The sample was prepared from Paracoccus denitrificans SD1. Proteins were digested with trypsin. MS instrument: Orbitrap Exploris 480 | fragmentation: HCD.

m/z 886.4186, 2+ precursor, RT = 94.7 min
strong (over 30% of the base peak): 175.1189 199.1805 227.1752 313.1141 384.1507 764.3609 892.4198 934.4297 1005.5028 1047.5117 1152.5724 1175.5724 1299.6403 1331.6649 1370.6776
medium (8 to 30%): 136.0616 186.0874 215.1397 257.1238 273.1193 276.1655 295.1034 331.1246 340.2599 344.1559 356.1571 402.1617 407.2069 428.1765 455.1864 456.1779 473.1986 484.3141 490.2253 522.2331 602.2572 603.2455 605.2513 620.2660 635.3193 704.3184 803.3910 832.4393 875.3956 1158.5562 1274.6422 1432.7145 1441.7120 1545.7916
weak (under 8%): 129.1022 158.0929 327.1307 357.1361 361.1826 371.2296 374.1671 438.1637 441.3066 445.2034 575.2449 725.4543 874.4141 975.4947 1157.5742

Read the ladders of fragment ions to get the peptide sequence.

The precursor has m/z 886.4186 and charge 2+, which gives a neutral mass of 1770.823 Da.

y series, read from the C-terminus, beginning at water plus a proton (19.018):
y1 175.1189: +156.1011 = R
y2 276.1655: +101.0466 = T
y3 407.2069: +131.0414 = M
y4 522.2331: +115.0262 = D
y5 635.3193: +113.0862 = L/I
y6 764.3609: +129.0416 = E
y7 892.4198: +128.0589 = Q
y8 1005.5028: +113.0830 = L/I
y9 1152.5724: +147.0696 = F
y10 1299.6403: +147.0679 = F
y11 1370.6776: +71.0373 = A
y12 1441.7120: +71.0344 = A
From the end of the y ladder to the whole peptide (MH+): 330.12 = a gap of unknown composition

b ladder (N-terminus first), start = proton (1.007):
b 331.1246: +330.1173 = a gap of unknown composition
b 402.1617: +71.0371 = A
b 473.1986: +71.0369 = A
b 620.2660: +147.0674 = F

So far the sequence reads {330.1173}AAFFLQELDMTR, with masses in place of the unread parts. Mass does not tell L from I, so L stands for either.

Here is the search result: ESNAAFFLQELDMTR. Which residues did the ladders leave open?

The gap of 330.1173 is ESN, calculated 330.118.
The whole peptide comes to 1770.825 Da, against 1770.823 measured.

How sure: very strong
Marked peaks:
1152.5724,y9
1299.6403,y10
1005.5028,y8
892.4198,y7
1370.6776,y11
313.1141,b3-H2O
384.1507,b4-H2O
175.1189,y1
764.3609,y6
455.1864,b5-H2O
407.2069,y3
402.1617,b4
522.2331,y4
331.1246,b3
473.1986,b5
635.3193,y5
1441.7120,y12
875.3956,y7-NH3
273.1193,SNA internal
186.0874,NA internal
602.2572,b6-H2O
603.2455,b6-NH3
620.2660,b6
276.1655,y2
344.1559,SNAA internal
257.1238,NAA internal
374.1671,a4
445.2034,a5
158.0929,y1-NH3
874.4141,y7-H2O